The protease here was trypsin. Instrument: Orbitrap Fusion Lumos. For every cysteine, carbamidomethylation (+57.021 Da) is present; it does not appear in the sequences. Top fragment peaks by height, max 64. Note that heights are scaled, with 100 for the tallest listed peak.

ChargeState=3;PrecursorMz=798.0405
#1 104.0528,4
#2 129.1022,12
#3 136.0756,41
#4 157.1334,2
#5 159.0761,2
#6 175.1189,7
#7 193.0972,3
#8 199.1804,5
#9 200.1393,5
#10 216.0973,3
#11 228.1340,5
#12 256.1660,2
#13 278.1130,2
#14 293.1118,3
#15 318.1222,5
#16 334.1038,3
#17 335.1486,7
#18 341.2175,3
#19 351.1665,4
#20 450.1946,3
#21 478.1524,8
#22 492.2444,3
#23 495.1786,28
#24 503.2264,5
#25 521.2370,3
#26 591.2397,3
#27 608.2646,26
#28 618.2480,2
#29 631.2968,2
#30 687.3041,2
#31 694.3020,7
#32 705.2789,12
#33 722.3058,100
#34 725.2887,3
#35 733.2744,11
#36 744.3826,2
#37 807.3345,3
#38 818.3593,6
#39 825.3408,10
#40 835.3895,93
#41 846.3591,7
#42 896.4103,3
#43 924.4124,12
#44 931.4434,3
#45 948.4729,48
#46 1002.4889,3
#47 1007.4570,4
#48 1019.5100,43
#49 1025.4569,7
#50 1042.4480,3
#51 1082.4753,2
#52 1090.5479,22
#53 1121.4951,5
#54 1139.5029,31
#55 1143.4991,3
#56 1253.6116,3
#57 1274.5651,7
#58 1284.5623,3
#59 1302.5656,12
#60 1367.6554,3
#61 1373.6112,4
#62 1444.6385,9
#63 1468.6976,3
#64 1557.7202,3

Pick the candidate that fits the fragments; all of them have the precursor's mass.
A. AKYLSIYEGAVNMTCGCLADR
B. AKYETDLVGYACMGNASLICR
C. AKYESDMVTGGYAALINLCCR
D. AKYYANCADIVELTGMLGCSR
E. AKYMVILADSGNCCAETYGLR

Choice C, AKYESDMVTGGYAALINLCCR. Matched b and y ions stand at 2 for A, 4 for B, 25 for C, 3 for D and 3 for E.

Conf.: almost certain
Annotation:
  722.3058 y5
  835.3895 y6
  948.4729 y7
  1019.5100 y8
  136.0756 imm. Y
  1139.5029 b11
  495.1786 y3
  608.2646 y4
  1090.5479 y9
  705.2789 y5-NH3
  1302.5656 b12
  924.4124 b8
  825.3408 b7
  1444.6385 b14
  478.1524 y3-NH3
  335.1486 y2
  1025.4569 b9
  1274.5651 a12
  175.1189 y1
  694.3020 b6
  818.3593 y6-NH3
  200.1393 b2
  1121.4951 b11-H2O
  228.1340 int IN
  318.1222 y2-NH3
  1373.6112 b13
  104.0528 imm. M
  1007.4570 b9-H2O
  807.3345 b7-H2O
  492.2444 b4
  216.0973 int TGG
  931.4434 y7-NH3
  341.2175 int LIN
  334.1038 int SDM
  591.2397 y4-NH3
  1284.5623 b12-H2O
  293.1118 int YE
  1367.6554 y12
  1468.6976 y13
  1253.6116 y10
  1557.7202 b15
  1002.4889 y8-NH3
  896.4103 a8
  256.1660 int AAL
  1082.4753 b10
  687.3041 b13 2+
  159.0761 int TG
  278.1130 int GGY